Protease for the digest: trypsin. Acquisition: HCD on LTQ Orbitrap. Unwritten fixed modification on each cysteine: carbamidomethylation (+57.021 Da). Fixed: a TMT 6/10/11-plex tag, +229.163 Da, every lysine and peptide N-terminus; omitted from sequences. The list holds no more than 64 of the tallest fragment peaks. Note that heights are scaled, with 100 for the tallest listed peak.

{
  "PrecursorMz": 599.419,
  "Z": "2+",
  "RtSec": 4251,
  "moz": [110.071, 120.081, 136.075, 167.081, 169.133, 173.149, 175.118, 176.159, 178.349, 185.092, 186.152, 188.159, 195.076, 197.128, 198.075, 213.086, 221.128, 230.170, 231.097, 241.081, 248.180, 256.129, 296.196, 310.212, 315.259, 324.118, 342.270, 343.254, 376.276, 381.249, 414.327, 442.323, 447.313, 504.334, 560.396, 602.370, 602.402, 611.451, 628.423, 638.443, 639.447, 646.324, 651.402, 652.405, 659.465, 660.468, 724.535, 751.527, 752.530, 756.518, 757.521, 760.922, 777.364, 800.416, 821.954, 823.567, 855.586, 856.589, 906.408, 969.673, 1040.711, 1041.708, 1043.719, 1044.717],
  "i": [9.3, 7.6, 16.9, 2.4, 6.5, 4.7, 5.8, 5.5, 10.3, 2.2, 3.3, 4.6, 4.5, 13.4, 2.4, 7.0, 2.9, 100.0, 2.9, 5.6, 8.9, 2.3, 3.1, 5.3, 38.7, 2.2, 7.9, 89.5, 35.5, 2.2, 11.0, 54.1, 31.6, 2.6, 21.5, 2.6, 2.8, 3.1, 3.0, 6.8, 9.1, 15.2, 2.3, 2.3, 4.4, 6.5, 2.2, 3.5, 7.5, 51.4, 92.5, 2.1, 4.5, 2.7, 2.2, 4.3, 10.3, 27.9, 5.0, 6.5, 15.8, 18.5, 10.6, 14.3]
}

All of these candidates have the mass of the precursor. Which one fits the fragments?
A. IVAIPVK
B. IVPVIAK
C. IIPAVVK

The answer is B. Matches (b and y ions) = 5 for A, 10 for B and 3 for C.

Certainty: near certain, 99%
Interpreted peaks:
internal VP-CO	169.133
internal VP	197.128
intact tag	230.170
internal VPV	296.196
internal PVI	310.212
a1	315.259
b1	343.254
y1	376.276
internal PVIA	381.249
a2	414.327
b2	442.323
y2	447.313
y3	560.396
b4	638.443
y4	659.465
b5	751.527
y5	756.518
y6	855.586